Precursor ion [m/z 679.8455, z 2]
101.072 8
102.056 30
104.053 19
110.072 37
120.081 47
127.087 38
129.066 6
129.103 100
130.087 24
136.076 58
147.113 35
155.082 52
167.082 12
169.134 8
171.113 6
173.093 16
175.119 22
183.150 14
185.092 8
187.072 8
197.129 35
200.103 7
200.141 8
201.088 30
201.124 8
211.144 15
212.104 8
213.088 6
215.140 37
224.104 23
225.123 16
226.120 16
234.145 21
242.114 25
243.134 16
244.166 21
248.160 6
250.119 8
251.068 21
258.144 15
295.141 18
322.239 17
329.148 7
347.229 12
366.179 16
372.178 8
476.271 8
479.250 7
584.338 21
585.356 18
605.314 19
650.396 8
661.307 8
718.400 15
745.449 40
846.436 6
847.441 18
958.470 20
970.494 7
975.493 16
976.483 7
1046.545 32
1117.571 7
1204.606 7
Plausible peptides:
1. GPSAAQELEELSK - near certain
Theoretical neutral mass: 1357.6725 Da; Explained intensity: 46%; Cleavages seen: 11 of 12; Neutral mass: 1357.676 Da
Peak labels: y1 = 147.113, y2 = 234.145, y3 = 347.229, y4 = 476.271, y5 = 605.314, y6 = 718.400, y7 = 847.441, y8 = 975.493, y9 = 1046.545, y10 = 1117.571, y11 = 1204.606, b2 = 155.082, b3 = 242.114, y1-H2O = 129.103, y1-NH3 = 130.087, y8-NH3 = 958.470, y8-H2O^2+ = 479.250, b3-H2O = 224.104, b4-H2O = 295.141, b5-H2O = 366.179, a2 = 127.087, internal AQE = 329.148, internal ELE = 372.178, imm. Q = 101.072, imm. E = 102.056

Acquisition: Source species: Homo sapiens. The fragments were produced by HCD.